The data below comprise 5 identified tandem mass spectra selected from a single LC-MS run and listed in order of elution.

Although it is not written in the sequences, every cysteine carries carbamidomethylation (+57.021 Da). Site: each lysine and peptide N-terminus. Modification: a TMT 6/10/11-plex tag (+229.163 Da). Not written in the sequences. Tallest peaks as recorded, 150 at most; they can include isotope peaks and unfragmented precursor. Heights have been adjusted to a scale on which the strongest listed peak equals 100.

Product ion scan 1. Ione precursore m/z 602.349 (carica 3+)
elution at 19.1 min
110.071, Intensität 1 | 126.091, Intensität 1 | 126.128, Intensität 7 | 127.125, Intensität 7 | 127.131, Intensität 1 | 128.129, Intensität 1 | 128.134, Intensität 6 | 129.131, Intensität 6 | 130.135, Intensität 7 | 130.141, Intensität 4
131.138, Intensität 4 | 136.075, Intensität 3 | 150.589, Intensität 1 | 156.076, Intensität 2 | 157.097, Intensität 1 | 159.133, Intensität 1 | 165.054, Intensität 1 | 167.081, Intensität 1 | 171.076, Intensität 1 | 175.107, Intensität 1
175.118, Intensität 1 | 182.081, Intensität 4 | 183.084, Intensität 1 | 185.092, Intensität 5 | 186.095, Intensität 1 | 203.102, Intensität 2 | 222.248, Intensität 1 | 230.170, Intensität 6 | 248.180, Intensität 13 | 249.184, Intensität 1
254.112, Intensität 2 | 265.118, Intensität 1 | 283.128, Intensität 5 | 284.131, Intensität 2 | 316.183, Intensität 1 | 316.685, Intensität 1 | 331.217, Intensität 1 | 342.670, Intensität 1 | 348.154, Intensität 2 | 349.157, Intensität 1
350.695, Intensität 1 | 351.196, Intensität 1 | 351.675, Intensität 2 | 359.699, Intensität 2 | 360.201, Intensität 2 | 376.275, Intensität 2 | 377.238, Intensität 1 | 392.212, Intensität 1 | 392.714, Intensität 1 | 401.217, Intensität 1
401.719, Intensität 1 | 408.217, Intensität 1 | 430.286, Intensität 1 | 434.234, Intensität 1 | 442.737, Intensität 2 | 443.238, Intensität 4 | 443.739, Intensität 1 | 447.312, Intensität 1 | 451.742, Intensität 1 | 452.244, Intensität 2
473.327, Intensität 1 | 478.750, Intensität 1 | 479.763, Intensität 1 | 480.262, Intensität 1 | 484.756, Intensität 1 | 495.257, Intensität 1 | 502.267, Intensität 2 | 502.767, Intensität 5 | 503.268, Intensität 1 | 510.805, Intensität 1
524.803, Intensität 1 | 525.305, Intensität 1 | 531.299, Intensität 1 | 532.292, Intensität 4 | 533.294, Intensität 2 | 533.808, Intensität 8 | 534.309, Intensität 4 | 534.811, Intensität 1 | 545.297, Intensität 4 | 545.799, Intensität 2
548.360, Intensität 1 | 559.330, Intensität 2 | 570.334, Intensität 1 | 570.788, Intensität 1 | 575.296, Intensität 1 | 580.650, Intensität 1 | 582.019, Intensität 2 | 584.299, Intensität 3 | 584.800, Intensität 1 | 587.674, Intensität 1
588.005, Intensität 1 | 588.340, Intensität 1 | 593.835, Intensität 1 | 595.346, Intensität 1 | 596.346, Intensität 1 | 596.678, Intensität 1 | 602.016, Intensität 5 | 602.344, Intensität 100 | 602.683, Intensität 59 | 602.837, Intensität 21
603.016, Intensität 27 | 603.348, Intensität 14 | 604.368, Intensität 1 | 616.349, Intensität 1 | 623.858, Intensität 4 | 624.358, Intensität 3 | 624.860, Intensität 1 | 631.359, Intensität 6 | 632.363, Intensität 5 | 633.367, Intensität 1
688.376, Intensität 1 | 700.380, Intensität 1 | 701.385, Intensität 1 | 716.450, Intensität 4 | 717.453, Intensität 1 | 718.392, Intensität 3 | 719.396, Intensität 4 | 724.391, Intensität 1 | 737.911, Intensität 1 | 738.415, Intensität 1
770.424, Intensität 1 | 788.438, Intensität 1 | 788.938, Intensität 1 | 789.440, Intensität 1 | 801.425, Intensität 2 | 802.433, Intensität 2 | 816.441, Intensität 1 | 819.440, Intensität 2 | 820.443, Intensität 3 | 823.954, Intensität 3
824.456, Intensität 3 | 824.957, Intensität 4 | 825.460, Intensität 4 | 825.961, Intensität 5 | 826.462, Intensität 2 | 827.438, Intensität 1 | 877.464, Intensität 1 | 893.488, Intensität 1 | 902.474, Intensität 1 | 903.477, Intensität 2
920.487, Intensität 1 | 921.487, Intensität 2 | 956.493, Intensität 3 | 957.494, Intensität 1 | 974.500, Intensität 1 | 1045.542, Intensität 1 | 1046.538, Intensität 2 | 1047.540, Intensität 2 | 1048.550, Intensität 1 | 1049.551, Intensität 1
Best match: TVEGPGYRPATAK (very strong)
Molecular formula: C75[13C]8H135N19[15N]2O23
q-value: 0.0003
Protein match: 16S rRNA (Guanine(966)-N(2))-methyltransferase RsmD (rsmD, A0ABX6NAC2)
Residues: 15-27
Measured neutral mass: 1804.025 Da
Order not fixed by the main ion series: P5-G6, Y7-R8, P9-A10
Interpreted peaks: reporter = 126.128 | reporter = 127.125 | reporter = 127.131 | reporter = 128.129 | reporter = 128.134 | reporter = 129.131 | reporter = 130.135 | reporter = 130.141 | reporter = 131.138 | immonium Y = 136.075 | intact tag = 230.170 | b1 = 331.217 | y1 = 376.275 | b2 = 430.286 | y2 = 447.312 | b8 2+ = 545.297 | b8 2+ 13C = 545.799 | y3 = 548.360 | b3 = 559.330 | y9 2+ = 595.346 | p-H2O 3+ = 596.346 | p-NH3 3+ = 596.678 | p 3+ = 602.344 | p 3+ 13C = 602.683 | p 3+ 13C2 = 603.016 | p 3+ 13C3 = 603.348 | b4 = 616.349 | y10 2+ = 623.858 | y10 2+ 13C = 624.358 | y10 2+ 13C2 = 624.860 | y11 2+ = 688.376 | y5 = 716.450 | y5 13C = 717.453 | y12 2+ = 737.911 | y12 2+ 13C = 738.415 | b6 = 770.424

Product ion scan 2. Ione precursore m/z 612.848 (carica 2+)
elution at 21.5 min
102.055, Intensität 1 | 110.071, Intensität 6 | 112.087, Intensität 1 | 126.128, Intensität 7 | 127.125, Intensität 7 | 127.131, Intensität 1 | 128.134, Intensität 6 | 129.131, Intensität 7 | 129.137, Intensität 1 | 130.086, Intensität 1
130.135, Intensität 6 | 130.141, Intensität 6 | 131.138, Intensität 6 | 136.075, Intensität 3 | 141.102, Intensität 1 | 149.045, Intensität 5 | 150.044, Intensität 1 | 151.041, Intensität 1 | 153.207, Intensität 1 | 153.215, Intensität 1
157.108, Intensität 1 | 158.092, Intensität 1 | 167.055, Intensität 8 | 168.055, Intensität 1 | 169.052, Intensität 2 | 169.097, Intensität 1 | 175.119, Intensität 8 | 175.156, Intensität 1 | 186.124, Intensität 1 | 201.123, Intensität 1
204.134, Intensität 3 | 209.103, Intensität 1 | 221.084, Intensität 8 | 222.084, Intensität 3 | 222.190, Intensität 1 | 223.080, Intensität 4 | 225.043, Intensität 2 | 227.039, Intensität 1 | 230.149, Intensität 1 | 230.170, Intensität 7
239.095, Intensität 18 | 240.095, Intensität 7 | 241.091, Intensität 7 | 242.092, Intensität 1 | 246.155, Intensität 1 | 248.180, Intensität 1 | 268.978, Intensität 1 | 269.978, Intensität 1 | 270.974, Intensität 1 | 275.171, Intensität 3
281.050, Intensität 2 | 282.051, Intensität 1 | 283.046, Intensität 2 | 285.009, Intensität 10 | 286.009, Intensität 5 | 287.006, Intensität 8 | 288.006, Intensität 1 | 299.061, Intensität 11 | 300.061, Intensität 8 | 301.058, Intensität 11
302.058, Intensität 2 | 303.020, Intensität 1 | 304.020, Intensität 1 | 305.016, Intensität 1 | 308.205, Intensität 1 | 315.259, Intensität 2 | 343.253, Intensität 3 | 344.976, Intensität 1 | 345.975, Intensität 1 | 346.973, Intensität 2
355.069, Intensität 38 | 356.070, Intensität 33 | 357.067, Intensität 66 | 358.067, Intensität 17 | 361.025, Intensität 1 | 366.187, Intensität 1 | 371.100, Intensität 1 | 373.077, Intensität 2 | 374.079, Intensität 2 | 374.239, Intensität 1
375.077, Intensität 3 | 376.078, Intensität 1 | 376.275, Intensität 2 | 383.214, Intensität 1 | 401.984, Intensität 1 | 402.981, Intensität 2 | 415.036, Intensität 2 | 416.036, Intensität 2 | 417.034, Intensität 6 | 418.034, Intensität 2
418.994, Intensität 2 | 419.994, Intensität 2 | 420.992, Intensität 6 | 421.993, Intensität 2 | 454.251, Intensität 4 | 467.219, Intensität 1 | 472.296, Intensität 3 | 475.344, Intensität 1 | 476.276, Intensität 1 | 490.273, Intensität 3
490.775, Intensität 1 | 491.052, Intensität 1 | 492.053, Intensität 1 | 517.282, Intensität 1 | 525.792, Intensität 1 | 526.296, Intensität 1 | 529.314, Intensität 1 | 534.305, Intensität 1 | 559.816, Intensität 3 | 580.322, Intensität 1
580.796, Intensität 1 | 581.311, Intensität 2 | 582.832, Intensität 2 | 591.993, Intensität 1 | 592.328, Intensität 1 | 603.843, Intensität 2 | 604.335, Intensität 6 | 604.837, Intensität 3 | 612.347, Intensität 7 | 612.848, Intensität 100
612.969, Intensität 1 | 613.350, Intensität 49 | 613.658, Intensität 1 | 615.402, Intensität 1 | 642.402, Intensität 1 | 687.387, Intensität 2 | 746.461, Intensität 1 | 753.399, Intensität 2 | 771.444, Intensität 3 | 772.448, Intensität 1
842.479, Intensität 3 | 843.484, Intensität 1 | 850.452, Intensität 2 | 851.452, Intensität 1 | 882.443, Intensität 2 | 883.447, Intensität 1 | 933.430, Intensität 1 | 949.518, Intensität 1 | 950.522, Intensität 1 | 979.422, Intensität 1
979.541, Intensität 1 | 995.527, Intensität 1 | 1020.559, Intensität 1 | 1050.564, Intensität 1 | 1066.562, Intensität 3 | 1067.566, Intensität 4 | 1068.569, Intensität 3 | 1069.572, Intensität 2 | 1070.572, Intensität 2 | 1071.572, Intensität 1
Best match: LEGLEAHAR (strong)
Molecular formula: C50[13C]4H90N15[15N]O16
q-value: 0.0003
Protein match: Histidinol dehydrogenase (hisD, A0ABX6NEK1)
Residues: 423-431
Measured neutral mass: 1223.681 Da
Order not fixed by the main ion series: none
Interpreted peaks: immonium E = 102.055 | immonium H = 110.071 | immonium R-NH3 = 112.087 | reporter = 126.128 | reporter = 127.125 | reporter = 127.131 | reporter = 128.134 | reporter = 129.131 | reporter = 129.137 | reporter = 130.135 | reporter = 130.141 | reporter = 131.138 | y1-H2O = 157.108 | y1-NH3 = 158.092 | y1 = 175.119 | intact tag = 230.170 | y2 = 246.155 | a1 = 315.259 | b1 = 343.253 | y3-NH3 = 366.187 | y3 = 383.214 | y4 = 454.251 | b2 = 472.296 | b7 2+ = 490.273 | b7 2+ 13C = 490.775 | b8 2+ = 525.792 | b8 2+ 13C = 526.296 | b3 = 529.314 | p-H2O 2+ = 603.843 | p-NH3 2+ = 604.335 | p-NH3 2+ 13C = 604.837 | p 2+ = 612.848 | p 2+ 13C = 613.350 | b4 = 642.402 | y7 = 753.399 | b5 = 771.444 | b5 13C = 772.448 | b6 = 842.479 | b6 13C = 843.484 | y8 = 882.443 | y8 13C = 883.447 | b7 = 979.541

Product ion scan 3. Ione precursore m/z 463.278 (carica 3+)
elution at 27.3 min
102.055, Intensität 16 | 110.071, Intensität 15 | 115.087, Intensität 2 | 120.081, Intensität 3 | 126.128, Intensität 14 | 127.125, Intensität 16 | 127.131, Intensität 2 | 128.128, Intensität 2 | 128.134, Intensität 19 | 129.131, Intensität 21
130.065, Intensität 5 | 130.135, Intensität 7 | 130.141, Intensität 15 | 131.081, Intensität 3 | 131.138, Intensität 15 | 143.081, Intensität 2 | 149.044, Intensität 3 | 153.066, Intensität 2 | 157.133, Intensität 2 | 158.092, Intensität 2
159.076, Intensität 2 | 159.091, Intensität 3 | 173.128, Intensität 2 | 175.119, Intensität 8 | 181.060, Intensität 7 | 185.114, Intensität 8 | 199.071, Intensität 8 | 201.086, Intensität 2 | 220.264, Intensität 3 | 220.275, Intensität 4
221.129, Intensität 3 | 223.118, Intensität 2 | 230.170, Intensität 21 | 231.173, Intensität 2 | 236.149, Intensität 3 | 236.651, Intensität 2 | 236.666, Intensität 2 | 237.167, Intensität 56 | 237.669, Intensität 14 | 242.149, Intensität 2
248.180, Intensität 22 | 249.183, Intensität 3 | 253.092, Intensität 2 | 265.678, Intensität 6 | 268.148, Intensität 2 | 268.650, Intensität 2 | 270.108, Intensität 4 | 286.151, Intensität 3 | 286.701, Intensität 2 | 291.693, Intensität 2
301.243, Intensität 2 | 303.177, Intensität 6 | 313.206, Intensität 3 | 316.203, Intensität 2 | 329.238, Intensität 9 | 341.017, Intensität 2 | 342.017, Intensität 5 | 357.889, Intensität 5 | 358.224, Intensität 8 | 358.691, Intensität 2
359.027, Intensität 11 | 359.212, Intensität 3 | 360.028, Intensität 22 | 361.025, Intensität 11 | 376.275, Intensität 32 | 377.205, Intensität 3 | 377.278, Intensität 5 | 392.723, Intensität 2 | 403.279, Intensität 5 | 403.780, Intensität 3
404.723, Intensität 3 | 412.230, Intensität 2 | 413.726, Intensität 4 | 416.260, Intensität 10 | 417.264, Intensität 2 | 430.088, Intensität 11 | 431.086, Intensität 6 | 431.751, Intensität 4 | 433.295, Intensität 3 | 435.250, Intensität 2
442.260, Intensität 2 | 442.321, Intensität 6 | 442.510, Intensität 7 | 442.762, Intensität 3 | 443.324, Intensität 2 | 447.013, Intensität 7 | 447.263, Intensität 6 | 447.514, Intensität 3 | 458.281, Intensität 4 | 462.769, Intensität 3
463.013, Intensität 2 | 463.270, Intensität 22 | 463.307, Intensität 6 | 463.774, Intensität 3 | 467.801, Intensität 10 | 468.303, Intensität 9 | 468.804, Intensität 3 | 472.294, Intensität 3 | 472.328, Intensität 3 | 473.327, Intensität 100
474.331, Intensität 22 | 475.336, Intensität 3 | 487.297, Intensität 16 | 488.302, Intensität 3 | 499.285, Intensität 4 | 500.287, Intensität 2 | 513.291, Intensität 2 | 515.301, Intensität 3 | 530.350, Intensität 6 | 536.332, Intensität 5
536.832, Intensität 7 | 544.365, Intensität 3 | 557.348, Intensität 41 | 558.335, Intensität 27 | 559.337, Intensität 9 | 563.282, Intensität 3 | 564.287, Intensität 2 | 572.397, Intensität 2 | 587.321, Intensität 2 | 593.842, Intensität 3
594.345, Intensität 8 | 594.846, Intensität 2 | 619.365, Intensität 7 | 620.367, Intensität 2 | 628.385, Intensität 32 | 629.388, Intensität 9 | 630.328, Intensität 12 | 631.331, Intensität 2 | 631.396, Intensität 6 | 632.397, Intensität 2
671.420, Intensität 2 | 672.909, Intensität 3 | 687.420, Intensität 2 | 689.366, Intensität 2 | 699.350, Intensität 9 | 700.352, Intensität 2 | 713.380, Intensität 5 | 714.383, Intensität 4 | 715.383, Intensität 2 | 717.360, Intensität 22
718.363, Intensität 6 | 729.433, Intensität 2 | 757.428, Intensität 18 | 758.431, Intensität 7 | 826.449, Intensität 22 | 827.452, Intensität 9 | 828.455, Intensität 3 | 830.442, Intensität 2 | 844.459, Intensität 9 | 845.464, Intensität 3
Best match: VLDAESAPK (very strong)
Molecular formula: C56[13C]8H108N12[15N]2O19
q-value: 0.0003
Protein match: Molybdate ABC transporter substrate-binding protein (modA, A0A6P1ZBT7)
Residues: 120-128
Measured neutral mass: 1386.812 Da
Order not fixed by the main ion series: none
Interpreted peaks: immonium E = 102.055 | reporter = 126.128 | reporter = 127.125 | reporter = 127.131 | reporter = 128.128 | reporter = 128.134 | reporter = 129.131 | reporter = 130.135 | reporter = 130.141 | SA-CO internal = 131.081 | reporter = 131.138 | SA internal = 159.076 | AE internal = 201.086 | intact tag = 230.170 | intact tag 13C = 231.173 | y2 2+ = 237.167 | y2 2+ 13C = 237.669 | a1 = 301.243 | y4 2+ = 316.203 | b1 = 329.238 | y1 = 376.275 | y1 13C = 377.278 | b2 = 442.321 | b2 13C = 443.324 | y2 = 473.327 | y2 13C = 474.331 | y2 13C2 = 475.336 | y3 = 544.365 | b3 = 557.348 | b4 = 628.385 | b4 13C = 629.388 | y4 = 631.396 | y4 13C = 632.397 | a5 = 729.433 | b5 = 757.428 | b5 13C = 758.431 | b6-H2O = 826.449 | b6-H2O 13C = 827.452 | b6-H2O 13C2 = 828.455 | b6 = 844.459 | b6 13C = 845.464

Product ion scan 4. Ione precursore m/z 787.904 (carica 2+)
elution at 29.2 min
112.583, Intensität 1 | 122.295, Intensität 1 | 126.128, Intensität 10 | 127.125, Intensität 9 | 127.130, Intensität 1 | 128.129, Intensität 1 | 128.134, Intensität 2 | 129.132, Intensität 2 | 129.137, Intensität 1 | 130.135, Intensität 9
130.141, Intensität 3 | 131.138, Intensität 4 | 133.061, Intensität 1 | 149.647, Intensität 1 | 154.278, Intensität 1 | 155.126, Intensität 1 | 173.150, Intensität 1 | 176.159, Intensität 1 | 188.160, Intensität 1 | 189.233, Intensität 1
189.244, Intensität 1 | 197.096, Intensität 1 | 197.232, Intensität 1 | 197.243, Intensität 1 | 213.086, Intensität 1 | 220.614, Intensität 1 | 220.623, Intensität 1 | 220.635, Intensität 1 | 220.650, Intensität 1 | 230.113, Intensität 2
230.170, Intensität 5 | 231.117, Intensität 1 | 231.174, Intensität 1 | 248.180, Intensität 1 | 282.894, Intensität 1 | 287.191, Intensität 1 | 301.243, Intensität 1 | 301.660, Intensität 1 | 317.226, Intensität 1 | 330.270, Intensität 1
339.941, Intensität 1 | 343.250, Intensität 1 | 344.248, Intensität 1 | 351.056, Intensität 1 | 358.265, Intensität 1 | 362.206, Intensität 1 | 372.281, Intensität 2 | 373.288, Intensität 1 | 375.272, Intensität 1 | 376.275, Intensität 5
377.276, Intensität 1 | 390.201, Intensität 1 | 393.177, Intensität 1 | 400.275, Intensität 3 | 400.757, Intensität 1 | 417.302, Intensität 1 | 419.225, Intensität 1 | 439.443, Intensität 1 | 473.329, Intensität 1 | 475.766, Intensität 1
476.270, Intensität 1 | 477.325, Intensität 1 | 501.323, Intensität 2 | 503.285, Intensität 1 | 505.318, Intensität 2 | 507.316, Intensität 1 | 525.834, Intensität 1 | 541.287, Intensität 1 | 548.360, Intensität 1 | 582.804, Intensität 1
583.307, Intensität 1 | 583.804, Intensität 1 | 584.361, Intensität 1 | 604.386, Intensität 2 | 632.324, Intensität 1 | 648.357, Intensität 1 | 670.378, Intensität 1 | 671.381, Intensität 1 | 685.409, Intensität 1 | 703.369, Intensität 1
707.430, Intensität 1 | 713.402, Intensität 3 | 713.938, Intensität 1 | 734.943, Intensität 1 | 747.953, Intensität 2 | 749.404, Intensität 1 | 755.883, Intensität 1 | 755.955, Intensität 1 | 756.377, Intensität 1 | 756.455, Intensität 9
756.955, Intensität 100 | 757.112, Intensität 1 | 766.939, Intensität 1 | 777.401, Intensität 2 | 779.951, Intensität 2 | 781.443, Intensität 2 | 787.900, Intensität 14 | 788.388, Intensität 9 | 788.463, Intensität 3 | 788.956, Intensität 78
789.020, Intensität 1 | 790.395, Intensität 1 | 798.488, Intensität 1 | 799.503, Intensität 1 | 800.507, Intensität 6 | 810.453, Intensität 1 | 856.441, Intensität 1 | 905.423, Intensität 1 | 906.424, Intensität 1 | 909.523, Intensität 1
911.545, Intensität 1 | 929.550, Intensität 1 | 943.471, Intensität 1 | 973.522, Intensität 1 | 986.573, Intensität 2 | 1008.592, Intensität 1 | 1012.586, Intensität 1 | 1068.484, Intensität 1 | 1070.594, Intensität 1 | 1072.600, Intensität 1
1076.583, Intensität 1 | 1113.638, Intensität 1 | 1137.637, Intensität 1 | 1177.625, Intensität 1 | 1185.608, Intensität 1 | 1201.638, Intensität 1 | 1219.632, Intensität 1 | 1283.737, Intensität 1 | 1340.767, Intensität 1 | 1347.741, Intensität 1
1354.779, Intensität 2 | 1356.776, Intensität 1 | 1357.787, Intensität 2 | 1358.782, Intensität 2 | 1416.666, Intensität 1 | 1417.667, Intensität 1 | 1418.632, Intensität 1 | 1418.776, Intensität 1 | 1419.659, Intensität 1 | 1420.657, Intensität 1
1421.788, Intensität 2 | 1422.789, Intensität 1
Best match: CIESADYMK (strong)
Molecular formula: C62[13C]8H113N13[15N]2O21S2
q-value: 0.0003
Protein match: Cytochrome C (DQK91_17345, A0A6P1ZCN3)
Residues: 46-54
Measured neutral mass: 1573.793 Da
Order not fixed by the main ion series: none
Interpreted peaks: reporter = 126.128 | reporter = 127.125 | reporter = 127.130 | reporter = 128.129 | reporter = 128.134 | reporter = 129.132 | reporter = 129.137 | reporter = 130.135 | reporter = 130.141 | reporter = 131.138 | intact tag = 230.170 | intact tag 13C = 231.174 | y1-H2O = 358.265 | a1 = 362.206 | y1 = 376.275 | y1 13C = 377.276 | b1 = 390.201 | b2 = 503.285 | y2 = 507.316 | b3 = 632.324 | y3 = 670.378 | y3 13C = 671.381 | p 2+ = 787.900 | b5 = 790.395 | y5 = 856.441 | b6 = 905.423 | b6 13C = 906.424 | y6 = 943.471 | b7 = 1068.484 | y8 = 1185.608

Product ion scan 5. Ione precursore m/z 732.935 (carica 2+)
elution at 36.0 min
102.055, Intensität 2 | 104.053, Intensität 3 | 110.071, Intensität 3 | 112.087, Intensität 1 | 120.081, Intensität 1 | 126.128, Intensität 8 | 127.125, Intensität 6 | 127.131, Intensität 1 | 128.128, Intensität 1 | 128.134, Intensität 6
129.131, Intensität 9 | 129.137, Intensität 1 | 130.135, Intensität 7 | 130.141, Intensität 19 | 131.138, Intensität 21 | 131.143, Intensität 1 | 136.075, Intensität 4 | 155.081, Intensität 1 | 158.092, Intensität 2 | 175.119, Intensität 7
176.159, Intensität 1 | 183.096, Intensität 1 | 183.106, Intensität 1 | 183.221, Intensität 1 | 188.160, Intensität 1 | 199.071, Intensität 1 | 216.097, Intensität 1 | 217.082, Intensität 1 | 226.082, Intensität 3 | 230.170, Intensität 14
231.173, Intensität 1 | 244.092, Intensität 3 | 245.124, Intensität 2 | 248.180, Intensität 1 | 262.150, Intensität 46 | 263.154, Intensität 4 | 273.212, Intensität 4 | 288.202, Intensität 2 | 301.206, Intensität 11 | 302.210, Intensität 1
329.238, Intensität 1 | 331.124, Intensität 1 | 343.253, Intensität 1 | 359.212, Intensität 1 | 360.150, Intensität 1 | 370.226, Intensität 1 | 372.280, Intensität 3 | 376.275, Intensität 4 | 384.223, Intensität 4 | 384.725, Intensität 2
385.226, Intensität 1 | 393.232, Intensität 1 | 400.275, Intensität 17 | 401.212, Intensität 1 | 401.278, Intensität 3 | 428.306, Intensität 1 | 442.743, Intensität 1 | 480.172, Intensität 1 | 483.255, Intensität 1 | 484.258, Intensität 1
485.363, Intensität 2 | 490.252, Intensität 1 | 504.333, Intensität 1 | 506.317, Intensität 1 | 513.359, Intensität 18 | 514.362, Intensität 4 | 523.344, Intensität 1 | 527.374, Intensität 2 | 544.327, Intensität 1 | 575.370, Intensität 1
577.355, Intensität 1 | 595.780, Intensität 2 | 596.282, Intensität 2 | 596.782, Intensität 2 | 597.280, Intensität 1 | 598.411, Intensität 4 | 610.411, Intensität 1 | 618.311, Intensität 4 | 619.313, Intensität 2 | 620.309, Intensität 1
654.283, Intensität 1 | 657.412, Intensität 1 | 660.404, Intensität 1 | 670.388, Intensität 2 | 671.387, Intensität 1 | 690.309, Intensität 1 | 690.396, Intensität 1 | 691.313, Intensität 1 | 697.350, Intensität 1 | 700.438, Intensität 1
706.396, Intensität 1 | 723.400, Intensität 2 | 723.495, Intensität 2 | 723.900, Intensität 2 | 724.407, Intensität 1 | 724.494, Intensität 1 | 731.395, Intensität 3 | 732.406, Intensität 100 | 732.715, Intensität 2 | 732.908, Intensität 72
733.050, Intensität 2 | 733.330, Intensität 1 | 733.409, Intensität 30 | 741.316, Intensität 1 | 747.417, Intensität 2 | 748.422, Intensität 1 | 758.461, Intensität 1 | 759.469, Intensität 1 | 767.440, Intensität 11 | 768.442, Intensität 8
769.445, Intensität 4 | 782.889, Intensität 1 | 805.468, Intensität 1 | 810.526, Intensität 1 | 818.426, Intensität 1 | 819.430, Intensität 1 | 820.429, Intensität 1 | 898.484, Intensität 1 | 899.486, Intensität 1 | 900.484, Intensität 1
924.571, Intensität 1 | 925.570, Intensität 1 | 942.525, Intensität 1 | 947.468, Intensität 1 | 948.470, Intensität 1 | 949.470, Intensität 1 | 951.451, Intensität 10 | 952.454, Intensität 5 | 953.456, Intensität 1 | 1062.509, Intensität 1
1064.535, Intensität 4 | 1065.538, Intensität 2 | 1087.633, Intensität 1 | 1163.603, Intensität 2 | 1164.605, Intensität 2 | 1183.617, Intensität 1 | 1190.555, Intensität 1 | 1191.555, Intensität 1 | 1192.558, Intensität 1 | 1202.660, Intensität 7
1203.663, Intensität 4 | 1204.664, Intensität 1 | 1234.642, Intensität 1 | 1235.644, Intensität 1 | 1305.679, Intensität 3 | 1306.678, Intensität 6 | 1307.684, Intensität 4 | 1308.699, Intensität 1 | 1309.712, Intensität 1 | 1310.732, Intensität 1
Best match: YLAEVHFK (strong)
Molecular formula: C65[13C]8H111N13[15N]2O16
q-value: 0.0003
Protein match: Asparagine--tRNA ligase (asnS, A0A6P1ZBL7)
Residues: 337-344
Measured neutral mass: 1463.855 Da
Order not fixed by the main ion series: none
Interpreted peaks: immonium E = 102.055 | immonium H = 110.071 | immonium F = 120.081 | reporter = 126.128 | reporter = 127.125 | reporter = 127.131 | reporter = 128.128 | reporter = 128.134 | reporter = 129.131 | reporter = 129.137 | reporter = 130.135 | reporter = 130.141 | reporter = 131.138 | reporter = 131.143 | immonium Y = 136.075 | intact tag = 230.170 | intact tag 13C = 231.173 | y1 = 376.275 | b1 = 393.232 | b2 = 506.317 | y2 = 523.344 | b3 = 577.355 | y3 = 660.404 | b4 = 706.396 | b5 = 805.468 | b6 = 942.525
Likely co-fragmented peptide: AVLPLSGGYDSR, 2+, precursor 732.41. Ions: y1 = 175.119 | y2 = 262.150 | b2 = 400.275 | b3 = 513.359 | b4 = 610.411 | y6 = 654.283 | b5 = 723.495 | y7 = 741.316 | b6 = 810.526 | b8 = 924.571 | y9 = 951.451 | y10 = 1064.535 | b9 = 1087.633 | y11 = 1163.603 | b10 = 1202.660

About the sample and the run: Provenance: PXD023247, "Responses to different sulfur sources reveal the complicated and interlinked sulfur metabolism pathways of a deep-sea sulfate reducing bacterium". Sample origin: Oceanidesulfovibrio marinus. Sample conditions: run type: fraction series; strain: CS1; material: cells. Protease used: trypsin. Spectra were acquired by HCD fragmentation; the instrument was Q Exactive Plus.